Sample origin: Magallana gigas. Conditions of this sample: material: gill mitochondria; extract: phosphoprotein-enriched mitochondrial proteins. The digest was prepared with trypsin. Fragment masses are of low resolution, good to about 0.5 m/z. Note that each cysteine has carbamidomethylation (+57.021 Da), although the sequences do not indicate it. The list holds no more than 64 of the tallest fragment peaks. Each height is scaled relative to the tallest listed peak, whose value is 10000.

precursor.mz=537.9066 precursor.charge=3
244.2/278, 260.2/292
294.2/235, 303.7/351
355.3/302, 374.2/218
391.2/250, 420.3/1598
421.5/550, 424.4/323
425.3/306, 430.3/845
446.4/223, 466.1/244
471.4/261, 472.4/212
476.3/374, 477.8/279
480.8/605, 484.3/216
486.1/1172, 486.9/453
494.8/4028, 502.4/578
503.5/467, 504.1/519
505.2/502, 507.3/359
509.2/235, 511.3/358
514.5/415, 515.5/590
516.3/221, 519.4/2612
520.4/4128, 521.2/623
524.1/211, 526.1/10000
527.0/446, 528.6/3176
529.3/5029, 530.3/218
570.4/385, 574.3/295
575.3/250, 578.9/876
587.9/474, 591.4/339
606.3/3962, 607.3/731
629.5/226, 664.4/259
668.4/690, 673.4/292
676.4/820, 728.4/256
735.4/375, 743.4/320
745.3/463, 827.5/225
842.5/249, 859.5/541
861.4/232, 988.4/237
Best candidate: EFDKENNESVNMR
Reliability: secure, 99%
Modifications: none
Chemical formula: C65H102N20O26S
Theoretical neutral mass: 1610.6995 Da
Precursor mass error: -0.9 ppm
Explained intensity: 35%
Bonds covered: 6 of 12
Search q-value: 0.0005
Explained peaks: {"420.3": "y3", "519.4": "y4", "606.3": "y5", "735.4": "y6", "668.4": "y11++", "520.4": "b4", "430.3": "b7-H2O++", "494.8": "b8-H2O++ or y12+++", "421.5": "y3 isotope", "521.2": "b4 isotope", "607.3": "y5 isotope"}